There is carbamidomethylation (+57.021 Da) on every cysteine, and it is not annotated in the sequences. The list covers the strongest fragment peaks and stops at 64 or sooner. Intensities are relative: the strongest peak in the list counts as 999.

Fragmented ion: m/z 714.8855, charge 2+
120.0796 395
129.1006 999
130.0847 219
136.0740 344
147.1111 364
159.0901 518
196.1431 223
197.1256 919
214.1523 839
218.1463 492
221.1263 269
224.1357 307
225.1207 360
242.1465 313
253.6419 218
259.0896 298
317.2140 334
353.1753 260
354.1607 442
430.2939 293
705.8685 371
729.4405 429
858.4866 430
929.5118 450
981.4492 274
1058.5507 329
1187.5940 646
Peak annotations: 129.1006 is y1-H2O; 130.0847 is y1-NH3; 147.1111 is y1; 214.1523 is a2; 218.1463 is y2; 224.1357 is b2-H2O; 225.1207 is b2-NH3; 242.1465 is b2; 259.0896 is internal EE; 317.2140 is y3; 353.1753 is b3-H2O; 354.1607 is b3-NH3; 430.2939 is y4; 705.8685 is precursor-H2O++; 729.4405 is y7; 858.4866 is y8; 929.5118 is y9; 981.4492 is b9-H2O; 1058.5507 is y10; 1187.5940 is y11
Best match: QLEEAEIDAIVAK - 99%
PTMs: none
Chemical formula: C62H105N15O23
Bond coverage: 9 of 12
Organism: Arabidopsis thaliana
Residues the ladder does not order: Q1-L2, I7-A9

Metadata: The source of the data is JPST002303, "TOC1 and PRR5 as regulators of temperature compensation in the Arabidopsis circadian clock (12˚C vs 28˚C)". Sample source (organism): Arabidopsis thaliana. The protease used was trypsin. Fragmentation by HCD; spectra measured on Orbitrap Exploris 480.